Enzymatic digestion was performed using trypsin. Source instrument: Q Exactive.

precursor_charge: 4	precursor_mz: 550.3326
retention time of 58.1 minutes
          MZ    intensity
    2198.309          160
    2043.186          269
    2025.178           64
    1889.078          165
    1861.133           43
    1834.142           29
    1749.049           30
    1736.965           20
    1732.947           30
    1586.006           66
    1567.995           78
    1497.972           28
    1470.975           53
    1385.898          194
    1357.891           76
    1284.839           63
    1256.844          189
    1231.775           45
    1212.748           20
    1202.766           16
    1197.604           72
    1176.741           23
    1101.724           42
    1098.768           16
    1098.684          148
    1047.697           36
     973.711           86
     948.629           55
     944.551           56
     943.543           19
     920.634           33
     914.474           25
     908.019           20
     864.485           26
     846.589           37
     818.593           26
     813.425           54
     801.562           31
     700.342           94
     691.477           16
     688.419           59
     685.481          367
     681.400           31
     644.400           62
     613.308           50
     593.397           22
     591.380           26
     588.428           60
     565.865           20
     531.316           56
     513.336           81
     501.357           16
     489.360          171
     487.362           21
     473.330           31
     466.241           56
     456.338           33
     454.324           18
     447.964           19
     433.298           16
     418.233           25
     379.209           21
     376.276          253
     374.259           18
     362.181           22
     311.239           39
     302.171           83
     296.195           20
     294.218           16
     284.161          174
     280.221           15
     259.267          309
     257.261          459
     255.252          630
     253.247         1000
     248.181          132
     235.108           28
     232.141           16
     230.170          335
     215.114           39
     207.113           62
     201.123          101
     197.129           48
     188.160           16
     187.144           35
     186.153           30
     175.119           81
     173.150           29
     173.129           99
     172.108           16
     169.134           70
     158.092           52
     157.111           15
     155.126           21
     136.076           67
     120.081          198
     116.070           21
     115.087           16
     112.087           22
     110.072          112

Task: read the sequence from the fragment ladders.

The precursor at m/z 550.3326, charge 4+, has a neutral mass of 2197.301 Da.

y series, C-terminal residue first, counted from water plus a proton (19.018):
y1 175.119: +156.101 = R
y2 232.141: +57.022 = G
y3 379.209: +147.068 = F
y4 466.241: +87.032 = S
y5 613.308: +147.067 = F
y6 700.342: +87.034 = S
y7 813.425: +113.083 = L/I
y8 914.474: +101.049 = T
y10 1197.604: +283.130 = a mass that would fit P + W
MH+ minus the last y ion: 1000.70 = an open gap

Reading the b ions from the N-terminus, with a proton (1.007) as the start:
b 1098.768: +1097.761 = an open gap
b 1284.839: +186.071 = W
b 1385.898: +101.059 = T
b 1586.006: +200.108 = a mass that would fit L/I + S, or T + V

The complement of y 1197.604 lies 97.06 from b 1098.768: P

Partial sequence: (1000.70 Da)PWTLSFSFGR. L = Leu or Ile.

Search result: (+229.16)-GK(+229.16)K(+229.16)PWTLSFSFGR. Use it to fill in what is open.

Gap 1000.70 -> (+229.16)-GK(+229.16)K(+229.16) (1000.700)
Calculated mass 2197.298 Da; observed 2197.301 Da.

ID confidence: 0.99
Annotated peaks: [(230.170, "tag ion"), (120.081, "immonium F"), (1385.898, "b6"), (1256.844, "a5"), (2198.309, "precursor"), (700.342, "y6"), (973.711, "a3"), (175.119, "y1"), (1567.995, "b8-H2O"), (1357.891, "a6"), (1197.604, "y10"), (1586.006, "b8"), (1284.839, "b5"), (466.241, "y4"), (813.425, "y7"), (158.092, "y1-NH3"), (613.308, "y5"), (215.114, "y2-NH3"), (914.474, "y8"), (112.087, "immonium R-NH3"), (362.181, "y3-NH3"), (379.209, "y3"), (232.141, "y2"), (501.357, "b3^2+"), (1098.768, "b4")]